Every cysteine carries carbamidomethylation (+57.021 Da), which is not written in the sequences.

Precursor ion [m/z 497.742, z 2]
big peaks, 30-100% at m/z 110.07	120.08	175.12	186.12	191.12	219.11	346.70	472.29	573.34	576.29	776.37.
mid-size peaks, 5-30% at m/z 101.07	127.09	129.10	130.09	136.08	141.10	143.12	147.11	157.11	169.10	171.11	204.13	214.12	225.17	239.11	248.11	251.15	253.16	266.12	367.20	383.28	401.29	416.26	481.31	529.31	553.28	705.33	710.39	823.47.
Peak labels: y1 +R = 175.12; y4 +ALG = 416.26; y5 +C = 576.29; y6 +E = 705.33; y7 +A = 776.37; b2 +AF = 219.11; y1-18 = 157.11; a2 = 191.12; F immonium = 120.08
Sequences that fit:
1. AFAECALGR | confident, 99%
Elemental formula: C42H67N13O13S
Cleavages seen: 5 of 8
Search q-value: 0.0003
Protein: COX assembly mitochondrial protein (NCU03135, Q7SDV5)
Order taken from the database: A1-F2, A6-G8

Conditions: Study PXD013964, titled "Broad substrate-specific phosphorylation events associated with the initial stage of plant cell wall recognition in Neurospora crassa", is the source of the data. Species: Neurospora crassa. The sample: strain: FGSC 2489; genotype: wild type; medium: Vogel's salts, pre-grown on 2% sucrose; treatment: glucomannodextrins; dose: 2 mM; time: 2 minute. Proteolysis was carried out with trypsin. Instrument of acquisition: Q Exactive.